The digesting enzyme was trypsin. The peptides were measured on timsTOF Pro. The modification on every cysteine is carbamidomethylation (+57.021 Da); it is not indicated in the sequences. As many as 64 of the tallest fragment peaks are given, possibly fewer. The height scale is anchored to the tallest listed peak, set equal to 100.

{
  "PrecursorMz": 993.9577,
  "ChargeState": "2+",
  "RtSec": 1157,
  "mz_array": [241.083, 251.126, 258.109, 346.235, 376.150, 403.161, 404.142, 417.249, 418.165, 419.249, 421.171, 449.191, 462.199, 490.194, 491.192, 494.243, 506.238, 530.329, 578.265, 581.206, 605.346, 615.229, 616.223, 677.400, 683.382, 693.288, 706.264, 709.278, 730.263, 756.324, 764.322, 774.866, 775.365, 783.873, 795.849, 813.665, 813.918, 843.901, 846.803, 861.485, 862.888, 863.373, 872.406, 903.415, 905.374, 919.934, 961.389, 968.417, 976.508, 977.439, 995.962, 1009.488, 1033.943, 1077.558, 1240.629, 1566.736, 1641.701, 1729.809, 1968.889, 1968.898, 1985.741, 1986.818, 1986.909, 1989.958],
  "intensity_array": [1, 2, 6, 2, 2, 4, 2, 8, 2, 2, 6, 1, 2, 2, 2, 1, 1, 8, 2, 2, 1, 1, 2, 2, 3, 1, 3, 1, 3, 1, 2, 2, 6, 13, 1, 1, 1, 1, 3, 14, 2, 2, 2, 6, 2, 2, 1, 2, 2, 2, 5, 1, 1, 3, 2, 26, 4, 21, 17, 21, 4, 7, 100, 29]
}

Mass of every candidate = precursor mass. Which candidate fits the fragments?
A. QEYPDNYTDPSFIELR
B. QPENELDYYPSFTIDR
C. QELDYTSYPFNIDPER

(A)

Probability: 0.99
What each peak is:
1986.909,p
1566.736,y13
1729.809,y14
861.485,y7
783.873,y13^2+
417.249,y3
530.329,y4
258.109,b2
421.171,b3
775.365,y13-NH3^2+
403.161,b3-H2O
706.264,internal-PDNYTD
1077.558,y9
730.263,b6-NH3
404.142,b3-NH3
616.223,b5-NH3
677.400,y5
774.866,y13-H2O^2+
376.150,internal-YPD
976.508,y8
490.194,internal-YPDN
1240.629,y10
241.083,b2-NH3